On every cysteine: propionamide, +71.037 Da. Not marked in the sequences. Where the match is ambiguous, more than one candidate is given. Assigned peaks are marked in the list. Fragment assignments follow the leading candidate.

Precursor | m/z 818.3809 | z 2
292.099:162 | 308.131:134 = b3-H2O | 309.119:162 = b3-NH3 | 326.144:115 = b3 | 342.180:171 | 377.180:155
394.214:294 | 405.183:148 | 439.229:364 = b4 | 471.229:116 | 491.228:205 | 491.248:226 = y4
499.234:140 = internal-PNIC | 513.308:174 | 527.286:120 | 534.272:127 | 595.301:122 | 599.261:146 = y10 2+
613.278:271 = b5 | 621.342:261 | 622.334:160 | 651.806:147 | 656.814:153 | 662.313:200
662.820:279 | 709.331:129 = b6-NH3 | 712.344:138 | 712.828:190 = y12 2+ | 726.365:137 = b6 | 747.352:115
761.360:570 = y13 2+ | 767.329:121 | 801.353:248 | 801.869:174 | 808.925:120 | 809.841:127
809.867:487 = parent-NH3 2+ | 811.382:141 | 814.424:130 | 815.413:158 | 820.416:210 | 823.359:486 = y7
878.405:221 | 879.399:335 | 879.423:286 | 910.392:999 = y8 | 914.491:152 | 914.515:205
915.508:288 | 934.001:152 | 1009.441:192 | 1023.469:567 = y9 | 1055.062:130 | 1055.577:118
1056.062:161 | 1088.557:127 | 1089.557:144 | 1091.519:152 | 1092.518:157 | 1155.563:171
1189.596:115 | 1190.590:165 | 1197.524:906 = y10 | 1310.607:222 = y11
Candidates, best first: {"NPNICLSGTCENTK": 0.99}
Modified residues: only the fixed ones | Formula: C65H110N20O25S2 | Explained intensity: 44% | Bonds covered: 8 of 13 | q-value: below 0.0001 | Protein's organism: Homo sapiens | Peptide ends: one end was not made by the enzyme

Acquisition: The sample under study is from Homo sapiens. Cortex homogenised, sarkosyl-insoluble fraction isolated by ultracentrifugation, FASP trypsin digestion with acrylamide alkylation, C18 desalting; nanoElute C18 90 min gradient on timsTOF Pro in DDA-PASEF mode. Proteolytic enzyme: trypsin. The instrument was timsTOF Pro.